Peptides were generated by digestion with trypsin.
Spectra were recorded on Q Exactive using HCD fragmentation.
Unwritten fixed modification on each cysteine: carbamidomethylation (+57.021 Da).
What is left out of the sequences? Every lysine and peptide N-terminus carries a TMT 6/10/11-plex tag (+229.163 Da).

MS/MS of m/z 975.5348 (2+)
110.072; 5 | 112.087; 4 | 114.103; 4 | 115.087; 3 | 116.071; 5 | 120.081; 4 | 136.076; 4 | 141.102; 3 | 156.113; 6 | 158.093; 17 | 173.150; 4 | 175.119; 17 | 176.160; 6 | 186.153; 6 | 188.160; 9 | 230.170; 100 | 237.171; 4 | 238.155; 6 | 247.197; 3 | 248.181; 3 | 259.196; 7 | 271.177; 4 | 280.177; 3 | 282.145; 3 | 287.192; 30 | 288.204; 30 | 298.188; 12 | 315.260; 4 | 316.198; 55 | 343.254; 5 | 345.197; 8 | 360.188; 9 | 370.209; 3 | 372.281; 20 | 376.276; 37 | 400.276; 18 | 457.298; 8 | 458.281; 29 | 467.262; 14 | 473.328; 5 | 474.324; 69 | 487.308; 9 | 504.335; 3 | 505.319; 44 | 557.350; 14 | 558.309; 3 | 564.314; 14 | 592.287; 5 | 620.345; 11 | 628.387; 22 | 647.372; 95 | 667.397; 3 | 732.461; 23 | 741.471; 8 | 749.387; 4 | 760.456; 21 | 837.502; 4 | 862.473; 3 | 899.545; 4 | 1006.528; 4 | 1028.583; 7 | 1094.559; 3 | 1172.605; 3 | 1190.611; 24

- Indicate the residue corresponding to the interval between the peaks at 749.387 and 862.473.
  The gap is 113.086, which matches leucine or isoleucine (L/I), residue mass 113.084.

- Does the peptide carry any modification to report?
  Yes - oxidation to kynurenine on W4.

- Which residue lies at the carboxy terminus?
  Residue: lysine (K).

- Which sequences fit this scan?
  GIGW[Trp->Kynurenin]IPSGSLEDEK (0.90)

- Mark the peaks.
  230.170 (whole tag); 647.372 (b4); 505.319 (y2); 376.276 (y1); 287.192 (b1); 1190.611 (y9); 732.461 (a5); 760.456 (b5); 372.281 (a2); 400.276 (b2); 620.345 (y3); 487.308 (y2-H2O); 457.298 (b3); 259.196 (a1); 749.387 (y4); 1006.528 (y7); 1172.605 (y9-H2O); 862.473 (y5)

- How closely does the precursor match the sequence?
  Since the calculated m/z is 975.5329, the error works out to +2.0 ppm.

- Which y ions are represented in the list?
  y1, y2, y3, y4, y5, y7 and y9.

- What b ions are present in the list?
  b1, b2, b3, b4 and b5.